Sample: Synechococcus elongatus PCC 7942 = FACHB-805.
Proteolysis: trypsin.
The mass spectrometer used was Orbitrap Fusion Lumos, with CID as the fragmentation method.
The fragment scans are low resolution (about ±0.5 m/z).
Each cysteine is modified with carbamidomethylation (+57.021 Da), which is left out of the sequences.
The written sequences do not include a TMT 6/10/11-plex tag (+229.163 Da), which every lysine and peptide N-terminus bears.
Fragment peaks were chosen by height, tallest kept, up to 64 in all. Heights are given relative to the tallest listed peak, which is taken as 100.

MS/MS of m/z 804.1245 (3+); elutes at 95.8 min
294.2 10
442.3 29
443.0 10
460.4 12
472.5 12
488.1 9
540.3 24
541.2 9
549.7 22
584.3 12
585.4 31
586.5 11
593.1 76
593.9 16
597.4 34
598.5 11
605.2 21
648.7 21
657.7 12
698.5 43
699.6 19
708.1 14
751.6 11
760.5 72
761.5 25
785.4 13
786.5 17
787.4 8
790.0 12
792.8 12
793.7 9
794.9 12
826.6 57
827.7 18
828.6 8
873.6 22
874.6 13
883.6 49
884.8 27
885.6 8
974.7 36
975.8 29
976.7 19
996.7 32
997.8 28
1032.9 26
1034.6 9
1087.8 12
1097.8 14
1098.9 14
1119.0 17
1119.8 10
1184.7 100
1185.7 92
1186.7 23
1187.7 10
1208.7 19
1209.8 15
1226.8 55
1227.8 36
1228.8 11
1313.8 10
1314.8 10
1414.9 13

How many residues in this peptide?
Residues: 19.

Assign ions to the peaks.
460.4 = y4, 597.4 = y5 +H, 760.5 = y6 +Y, 873.6 = y7 +L, 974.7 = y8 +T, 1184.7 = y10 +PI, 593.1 = y10(2+), 1313.8 = y11 +E, 657.7 = y11(2+), 1414.9 = y12 +T, 708.1 = y12(2+), 1034.6 = y18(2+), 585.4 = b3 +LEI, 698.5 = b4 +L, 826.6 = b5 +Q, 883.6 = b6 +G, 996.7 = b7 +L, 1097.8 = b8 +T, 1226.8 = b9 +E, 1032.9 = b16(2+), 1119.0 = b18(2+) +GD, 472.5 = b2 or y12(3+), 586.5 = b3 M+1, 598.5 = y5 M+1, 699.6 = b4 M+1, 761.5 = y6 M+1, 827.7 = b5 M+1, 874.6 = y7 M+1, 884.8 = b6 M+1, 1185.7 = y10 M+1, 1227.8 = b9 M+1, 1314.8 = y11 M+1

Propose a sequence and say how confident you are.
LEILQGLTEPITLYHLGDR
Chance of being right: 99%
Not ruled out: none close

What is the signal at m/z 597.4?
The peak at m/z 597.4 is the ion y5, which here means the last 5 residues (HLGDR), charge 1+.

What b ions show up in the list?
b3, b4, b5, b6, b7, b8, b9, b16 and b18.

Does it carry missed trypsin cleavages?
It has none.